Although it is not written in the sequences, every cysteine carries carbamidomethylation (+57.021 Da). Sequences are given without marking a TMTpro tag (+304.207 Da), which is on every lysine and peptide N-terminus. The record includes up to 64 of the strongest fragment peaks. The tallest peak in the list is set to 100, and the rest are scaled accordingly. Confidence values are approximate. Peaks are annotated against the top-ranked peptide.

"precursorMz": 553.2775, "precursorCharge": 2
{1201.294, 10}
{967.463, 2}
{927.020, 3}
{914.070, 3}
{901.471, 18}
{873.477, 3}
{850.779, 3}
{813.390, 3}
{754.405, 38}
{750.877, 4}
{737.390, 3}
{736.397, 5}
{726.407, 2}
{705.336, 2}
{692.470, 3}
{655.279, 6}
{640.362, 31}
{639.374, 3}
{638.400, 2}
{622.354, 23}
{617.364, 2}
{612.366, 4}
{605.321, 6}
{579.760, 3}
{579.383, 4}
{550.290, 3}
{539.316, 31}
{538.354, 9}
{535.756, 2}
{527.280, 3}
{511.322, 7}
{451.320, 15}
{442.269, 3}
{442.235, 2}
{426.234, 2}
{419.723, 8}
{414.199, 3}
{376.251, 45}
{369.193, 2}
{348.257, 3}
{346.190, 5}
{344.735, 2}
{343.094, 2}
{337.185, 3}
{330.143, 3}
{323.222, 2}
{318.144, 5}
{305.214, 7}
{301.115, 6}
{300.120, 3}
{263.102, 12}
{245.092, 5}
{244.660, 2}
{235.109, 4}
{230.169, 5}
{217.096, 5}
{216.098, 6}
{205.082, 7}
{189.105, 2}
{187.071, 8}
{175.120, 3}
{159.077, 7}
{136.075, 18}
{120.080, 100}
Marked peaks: imm(F) 120.08; b1 376.25; b4 754.41; b2 539.32; b3 640.36; b3-H2O 622.35; imm(Y) 136.08; b5 901.47; int FD 263.10; y2-H2O 187.07; a2 511.32; y2 205.08; whole tag 305.21; int TN 216.10; b4-H2O 736.40; a3 612.37; int FD-CO 235.11; a1 348.26; a5 873.48; a4 726.41
Top candidate: AYTNFDA (prob. 90%)
Formula: C44[13C]7H73N9[15N]2O16
Calculated monoisotopic mass: 1104.5412 Da
Intensity explained: 67%
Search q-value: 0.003
Precursor neutral mass: 1104.540 Da
Termini: one end was not made by the enzyme

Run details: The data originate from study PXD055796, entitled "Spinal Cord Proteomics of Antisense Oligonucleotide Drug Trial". Sample source (organism): Homo sapiens. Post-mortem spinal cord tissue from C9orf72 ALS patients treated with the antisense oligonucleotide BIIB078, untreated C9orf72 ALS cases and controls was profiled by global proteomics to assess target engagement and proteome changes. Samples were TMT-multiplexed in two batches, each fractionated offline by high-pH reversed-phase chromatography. Proteins were cut into peptides with trypsin. The mass spectrometer used was Orbitrap Astral, with HCD as the fragmentation method.